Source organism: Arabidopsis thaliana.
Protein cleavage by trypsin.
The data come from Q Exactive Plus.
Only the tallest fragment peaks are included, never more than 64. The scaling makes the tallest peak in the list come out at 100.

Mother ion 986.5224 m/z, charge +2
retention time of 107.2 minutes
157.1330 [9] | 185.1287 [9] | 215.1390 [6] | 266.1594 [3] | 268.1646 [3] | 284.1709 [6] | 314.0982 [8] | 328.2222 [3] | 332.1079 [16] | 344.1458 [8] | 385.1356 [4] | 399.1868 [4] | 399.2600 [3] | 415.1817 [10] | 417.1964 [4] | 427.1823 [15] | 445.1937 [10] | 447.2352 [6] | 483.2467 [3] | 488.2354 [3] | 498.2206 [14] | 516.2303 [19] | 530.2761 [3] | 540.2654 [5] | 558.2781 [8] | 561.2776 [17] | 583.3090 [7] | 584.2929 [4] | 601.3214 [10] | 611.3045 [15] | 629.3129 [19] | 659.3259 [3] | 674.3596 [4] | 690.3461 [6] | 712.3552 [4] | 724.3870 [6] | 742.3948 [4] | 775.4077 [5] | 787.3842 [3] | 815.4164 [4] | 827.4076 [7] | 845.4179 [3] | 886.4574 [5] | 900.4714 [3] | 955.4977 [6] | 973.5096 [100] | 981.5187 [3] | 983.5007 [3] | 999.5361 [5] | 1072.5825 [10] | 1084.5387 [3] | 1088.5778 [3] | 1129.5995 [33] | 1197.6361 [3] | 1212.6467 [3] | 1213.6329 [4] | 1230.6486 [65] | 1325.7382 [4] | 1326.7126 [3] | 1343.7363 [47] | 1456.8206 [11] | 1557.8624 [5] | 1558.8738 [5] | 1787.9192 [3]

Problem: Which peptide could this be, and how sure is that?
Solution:
#1 ALN[+0.9840]DTIITGVPTTINYHK	95%

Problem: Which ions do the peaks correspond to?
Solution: 157.1330 = a2 | 185.1287 = b2 | 215.1390 = internal TI | 266.1594 = y2-18 | 284.1709 = y2 | 314.0982 = internal N[+0.9840]DT-18 | 328.2222 = internal TII | 332.1079 = internal N[+0.9840]DT | 344.1458 = internal LN[+0.9840]D | 415.1817 = b4 | 445.1937 = internal LN[+0.9840]DT | 447.2352 = y3 | 488.2354 = a5 | 498.2206 = b5-18 | 516.2303 = b5 | 561.2776 = y4 | 601.3214 = a6 | 611.3045 = b6-18 | 629.3129 = b6 | 674.3596 = y5 | 690.3461 = internal PTTINY | 724.3870 = b7-18 | 742.3948 = b7 | 775.4077 = y6 | 900.4714 = b9 | 955.4977 = y8-18 | 973.5096 = y8 | 981.5187 = b10-18 | 999.5361 = b10 | 1072.5825 = y9 | 1129.5995 = y10 | 1197.6361 = b12 | 1212.6467 = y11-18 | 1230.6486 = y11 | 1326.7126 = y12-17 | 1343.7363 = y12 | 1456.8206 = y13 | 1557.8624 = y14 | 1558.8738 = y14 M+1 | 1787.9192 = y16

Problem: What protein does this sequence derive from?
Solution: Biotin carboxylase, chloroplastic (CAC2, O04983), residues 478 to 495; it is shared, with other genes numbering 4.